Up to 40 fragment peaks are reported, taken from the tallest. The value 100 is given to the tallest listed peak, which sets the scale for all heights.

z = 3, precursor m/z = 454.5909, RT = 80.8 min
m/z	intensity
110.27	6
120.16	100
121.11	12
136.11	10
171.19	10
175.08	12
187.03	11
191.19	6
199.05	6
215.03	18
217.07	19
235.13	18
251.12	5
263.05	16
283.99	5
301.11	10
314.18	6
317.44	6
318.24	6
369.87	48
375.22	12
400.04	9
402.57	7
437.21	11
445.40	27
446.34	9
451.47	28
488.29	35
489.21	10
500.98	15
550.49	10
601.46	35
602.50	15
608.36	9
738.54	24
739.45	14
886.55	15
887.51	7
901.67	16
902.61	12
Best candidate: FDVVYHLLSLR
Assignment confidence: almost certain
Chemical formula: C65H100N16O16
Monoisotopic mass: 1360.7503 Da
Error: +0.4 ppm
Share of listed intensity explained: 63%
Bonds covered: 8 of 10
Protein: NADH-quinone oxidoreductase subunit C (nuoC, A9W1N1)
Neutral mass: 1360.751 Da
Order not shown by the fragments: F1-D2, S9-L10
Interpreted peaks: immonium F = 120.16 | immonium Y = 136.11 | y1 = 175.08 | a2 = 235.13 | b2 = 263.05 | y5++ = 301.11 | y6++ = 369.87 | y3 = 375.22 | y7++ = 451.47 | y4 = 488.29 | y4 iso1 = 489.21 | y8++ = 500.98 | y9++ = 550.49 | y5 = 601.46 | y5 iso1 = 602.50 | y6 = 738.54 | y6 iso1 = 739.45

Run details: Sample: Methylorubrum extorquens PA1. Sample conditions: strain: PA1; material: bacterial cells. The protease here was trypsin. Fragmentation was carried out by HCD, with Orbitrap Fusion as the instrument. Fragments were measured at unit resolution, so match them within 0.5 m/z.